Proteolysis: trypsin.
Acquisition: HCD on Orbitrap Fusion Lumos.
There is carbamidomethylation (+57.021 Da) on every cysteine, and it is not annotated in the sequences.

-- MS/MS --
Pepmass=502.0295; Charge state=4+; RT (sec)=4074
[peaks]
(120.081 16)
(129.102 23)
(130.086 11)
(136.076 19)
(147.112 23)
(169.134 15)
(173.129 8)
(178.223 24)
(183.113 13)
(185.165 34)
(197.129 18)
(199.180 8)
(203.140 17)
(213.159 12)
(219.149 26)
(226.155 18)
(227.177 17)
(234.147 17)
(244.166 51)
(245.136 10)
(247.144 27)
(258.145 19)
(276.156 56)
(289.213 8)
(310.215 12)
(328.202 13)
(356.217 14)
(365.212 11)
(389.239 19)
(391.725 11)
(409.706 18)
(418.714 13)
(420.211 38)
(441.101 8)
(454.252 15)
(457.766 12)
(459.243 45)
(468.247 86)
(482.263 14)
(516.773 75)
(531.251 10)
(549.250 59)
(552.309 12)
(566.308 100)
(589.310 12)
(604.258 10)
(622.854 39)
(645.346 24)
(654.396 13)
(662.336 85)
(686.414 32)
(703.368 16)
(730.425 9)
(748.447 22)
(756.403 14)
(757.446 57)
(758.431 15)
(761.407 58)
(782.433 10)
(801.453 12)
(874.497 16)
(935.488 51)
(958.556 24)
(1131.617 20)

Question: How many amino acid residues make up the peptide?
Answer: The peptide has 18 residues.

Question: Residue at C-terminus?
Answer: K (lysine).

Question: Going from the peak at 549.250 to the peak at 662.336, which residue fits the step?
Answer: The gap amounts to 113.086; the matching residue is leucine or isoleucine (L/I) at residue mass 113.084.

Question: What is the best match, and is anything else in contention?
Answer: HRWPATSVPVIVIEGESK (confident, 99%)

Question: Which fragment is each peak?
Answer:
- 147.112: y1
- 234.147: y2
- 420.211: y4
- 549.250: y5
- 662.336: y6
- 761.407: y7
- 874.497: y8
- 418.714: b7++
- 935.488: b8
- 468.247: b8++
- 516.773: b9++
- 1131.617: b10
- 566.308: b10++
- 622.854: b11++
- 129.102: y1-H2O
- 130.086: y1-NH3
- 531.251: y5-H2O
- 276.156: b2-H2O
- 409.706: b7-H2O++
- 459.243: b8-H2O++
- 169.134: internal VP-CO
- 185.165: internal VI-CO
- 197.129: internal VP
- 213.159: internal VI
- 310.215: internal PVI

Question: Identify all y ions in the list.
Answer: y1, y2, y4, y5, y6, y7 and y8.

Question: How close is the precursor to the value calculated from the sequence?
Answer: The calculated value is m/z 502.0271, and the resulting error is +4.8 ppm.

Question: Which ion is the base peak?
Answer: Assignment for m/z 566.308: b10++, i.e. the first 10 residues (HRWPATSVPV), charge 2+.